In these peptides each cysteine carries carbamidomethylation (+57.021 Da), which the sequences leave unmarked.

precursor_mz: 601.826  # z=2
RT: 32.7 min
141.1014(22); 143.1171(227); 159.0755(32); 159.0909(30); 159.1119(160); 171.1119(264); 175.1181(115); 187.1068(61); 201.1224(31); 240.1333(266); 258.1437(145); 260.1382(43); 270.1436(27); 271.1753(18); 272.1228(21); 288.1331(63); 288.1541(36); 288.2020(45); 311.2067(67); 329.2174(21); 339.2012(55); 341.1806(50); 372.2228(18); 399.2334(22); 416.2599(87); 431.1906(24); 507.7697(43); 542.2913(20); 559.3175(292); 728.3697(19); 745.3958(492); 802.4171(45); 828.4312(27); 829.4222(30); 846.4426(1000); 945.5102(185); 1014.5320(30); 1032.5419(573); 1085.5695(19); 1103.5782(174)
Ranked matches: {"VASVTWE(me)QIR": "very likely"}
Mods: methylation on E7
Molecular formula: C54H87N15O16
Monoisotopic mass: 1201.6455 Da
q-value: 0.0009
From protein: Large ribosomal subunit protein uL11 (rplK, A5FIK2)
Residues: 97-106
Taxon: Flavobacterium johnsoniae
Measured neutral mass: 1201.637 Da
Order taken from the database: none
Fragment ions:
175.1181 y1
288.2020 y2
416.2599 y3
559.3175 y4
745.3958 y5
846.4426 y6
945.5102 y7
1032.5419 y8
1103.5782 y9
171.1119 b2
258.1437 b3
271.1753 y2-NH3
399.2334 y3-NH3
542.2913 y4-NH3
728.3697 y5-NH3
828.4312 y6-H2O
829.4222 y6-NH3
1014.5320 y8-H2O
507.7697 y8-H2O^2+
1085.5695 y9-H2O
240.1333 b3-H2O
339.2012 b4-H2O
143.1171 a2
159.0755 int. AS
159.1119 int. SV-CO
187.1068 int. SV
201.1224 int. VT
260.1382 int. TW-CO
270.1436 int. SVT-H2O
272.1228 int. E(me)Q
288.1331 int. TW
288.1541 int. SVT
431.1906 int. TWE(me)
159.0909 imm. W

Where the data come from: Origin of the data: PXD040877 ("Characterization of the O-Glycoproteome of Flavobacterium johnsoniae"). The sample derives from Flavobacterium johnsoniae UW101. Conditions of this sample: strain: UW101; material: soluble fraction; extract: SDS-PAGE gel bands, trypsin digest. Proteolysis: trypsin. These spectra were measured on Orbitrap Fusion Lumos.